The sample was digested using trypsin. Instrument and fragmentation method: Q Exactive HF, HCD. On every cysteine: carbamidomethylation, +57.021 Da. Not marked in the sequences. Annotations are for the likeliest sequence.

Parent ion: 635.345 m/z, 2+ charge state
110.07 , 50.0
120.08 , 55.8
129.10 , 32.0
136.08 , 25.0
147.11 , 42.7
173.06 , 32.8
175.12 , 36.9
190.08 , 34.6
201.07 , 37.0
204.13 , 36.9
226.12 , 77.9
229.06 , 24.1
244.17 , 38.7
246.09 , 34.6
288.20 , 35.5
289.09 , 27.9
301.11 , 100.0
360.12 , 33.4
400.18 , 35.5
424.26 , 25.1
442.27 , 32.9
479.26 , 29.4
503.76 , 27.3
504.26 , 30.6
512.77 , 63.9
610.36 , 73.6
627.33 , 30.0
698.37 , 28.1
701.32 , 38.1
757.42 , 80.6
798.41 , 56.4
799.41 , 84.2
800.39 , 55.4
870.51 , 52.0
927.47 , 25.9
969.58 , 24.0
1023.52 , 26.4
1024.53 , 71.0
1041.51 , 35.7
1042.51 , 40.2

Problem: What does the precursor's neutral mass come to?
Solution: Mass (neutral) 1268.675 Da, computed as (m/z − 1.00728) × 2.

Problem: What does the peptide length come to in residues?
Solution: Its length is 12 residues.

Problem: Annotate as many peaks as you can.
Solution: 147.11 -> y1; 244.17 -> y2; 442.27 -> y4; 610.36 -> y6; 757.42 -> y7; 870.51 -> y8; 969.58 -> y9; 173.06 -> b2; 301.11 -> b3; 400.18 -> b4; 129.10 -> y1-H2O; 424.26 -> y4-H2O; 120.08 -> F immonium

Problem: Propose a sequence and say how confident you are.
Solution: DGQVIFPAPTPK
Match probability: 99%

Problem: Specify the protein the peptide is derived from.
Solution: NAD(P) transhydrogenase, mitochondrial (NNT, P11024), residues 431 to 442.

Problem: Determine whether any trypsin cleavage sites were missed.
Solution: No missed cleavages.

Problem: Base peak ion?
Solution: m/z 301.11 represents b3, namely the first 3 residues (DGQ), charge 1+.

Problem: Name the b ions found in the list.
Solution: b2, b3 and b4.